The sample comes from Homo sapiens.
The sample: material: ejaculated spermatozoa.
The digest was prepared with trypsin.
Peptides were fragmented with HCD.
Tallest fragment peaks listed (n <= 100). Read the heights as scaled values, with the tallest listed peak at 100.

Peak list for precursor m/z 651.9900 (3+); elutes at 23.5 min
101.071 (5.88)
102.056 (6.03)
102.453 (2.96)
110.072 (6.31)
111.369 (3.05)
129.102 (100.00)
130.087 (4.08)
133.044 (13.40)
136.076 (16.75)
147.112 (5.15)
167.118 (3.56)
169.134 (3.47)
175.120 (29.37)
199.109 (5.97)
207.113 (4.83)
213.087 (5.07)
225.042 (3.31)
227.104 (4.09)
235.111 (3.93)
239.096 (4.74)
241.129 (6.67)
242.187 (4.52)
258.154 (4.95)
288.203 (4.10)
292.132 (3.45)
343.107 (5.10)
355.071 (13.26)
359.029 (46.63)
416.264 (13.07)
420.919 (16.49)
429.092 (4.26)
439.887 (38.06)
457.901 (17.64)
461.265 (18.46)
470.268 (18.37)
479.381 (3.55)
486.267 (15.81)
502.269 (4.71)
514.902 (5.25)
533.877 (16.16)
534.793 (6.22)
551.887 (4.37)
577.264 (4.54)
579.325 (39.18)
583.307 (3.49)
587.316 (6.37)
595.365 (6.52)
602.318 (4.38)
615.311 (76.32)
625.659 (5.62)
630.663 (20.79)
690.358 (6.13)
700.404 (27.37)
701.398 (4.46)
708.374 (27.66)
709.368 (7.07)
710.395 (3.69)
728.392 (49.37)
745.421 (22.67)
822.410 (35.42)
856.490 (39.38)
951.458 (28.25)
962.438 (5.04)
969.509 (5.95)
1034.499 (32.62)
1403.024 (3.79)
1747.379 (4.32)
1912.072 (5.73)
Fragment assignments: 175.120 y1 +R; 288.203 y2 +L; 416.264 y3 +Q; 579.325 y4 +Y; 708.374 y5 +E; 822.410 y6 +N; 951.458 y7 +E; 258.154 b2 +TR; 486.267 b4 +VE; 615.311 b5 +E; 728.392 b6 +L; 856.490 b7 +K; 502.269 b8^2+ +M[+15.9949]; 690.358 y5-H2O; 1034.499 y8-CH4SO; 241.129 b2-NH3; 710.395 b6-H2O; 587.316 a5; 700.404 a6; 630.663 p-CH4SO^3+; 242.187 int LK; 292.132 int YQ; 101.071 imm Q; 102.056 imm E; 136.076 imm Y
Candidate peptides: {"TRVEELKM[+15.9949]ENEYQLR": 0.90}
Molecular formula: C82H136N24O29S
Organism: Homo sapiens